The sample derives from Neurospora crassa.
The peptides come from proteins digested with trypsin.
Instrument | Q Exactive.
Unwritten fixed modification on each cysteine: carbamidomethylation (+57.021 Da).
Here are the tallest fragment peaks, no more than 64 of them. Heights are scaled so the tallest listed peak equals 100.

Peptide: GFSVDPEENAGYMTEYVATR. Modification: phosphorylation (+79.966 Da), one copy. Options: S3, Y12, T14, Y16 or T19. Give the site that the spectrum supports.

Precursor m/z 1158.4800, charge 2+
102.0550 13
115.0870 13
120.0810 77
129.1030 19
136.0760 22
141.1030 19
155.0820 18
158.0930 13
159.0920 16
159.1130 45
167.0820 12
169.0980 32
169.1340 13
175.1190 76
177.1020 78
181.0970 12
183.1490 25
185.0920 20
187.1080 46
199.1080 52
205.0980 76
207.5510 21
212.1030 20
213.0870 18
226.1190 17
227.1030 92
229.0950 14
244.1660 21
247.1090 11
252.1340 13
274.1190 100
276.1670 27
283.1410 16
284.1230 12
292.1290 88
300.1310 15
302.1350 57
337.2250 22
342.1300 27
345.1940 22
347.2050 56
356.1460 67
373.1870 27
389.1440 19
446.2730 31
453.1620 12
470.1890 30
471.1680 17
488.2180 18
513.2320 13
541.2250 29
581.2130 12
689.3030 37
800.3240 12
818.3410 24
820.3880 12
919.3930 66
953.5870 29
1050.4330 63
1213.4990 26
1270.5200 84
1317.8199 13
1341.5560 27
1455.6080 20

The modification is on Y16: GFSVDPEENAGYMTEY[+79.9663]VATR. There is a fit between y5 at 689.3030 and y6 at 818.3410 and Y16, and none between y5 at 689.3030 and y6 at 818.3410 and T14. Compatible with y2 at 276.1670, y3 at 347.2050 and y4 at 446.2730: Y16. Not compatible: T19. Looking at y5 at 689.3030, y7 at 919.3930 and y8 at 1050.4330, the match is with Y16, not with Y12.

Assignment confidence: 99%
What each peak is:
mz,ion
175.12,y1
276.17,y2
347.21,y3
446.27,y4
689.30,y5
818.34,y6
919.39,y7
1050.43,y8
1213.50,y9
1270.52,y10
1341.56,y11
1455.61,y12
205.10,b2
292.13,b3
158.09,y1-NH3
274.12,b3-H2O
373.19,b4-H2O
488.22,b5-H2O
177.10,a2
159.11,int SV-CO
169.10,int SV-H2O
185.09,int DP-CO
187.11,int SV
199.11,int PE-CO
213.09,int DP
227.10,int PE
284.12,int SVD-H2O
302.14,int SVD
342.13,int DPE
356.15,int PEE
470.19,int PEEN
541.23,int PEENA
102.06,E immonium
120.08,F immonium
136.08,Y immonium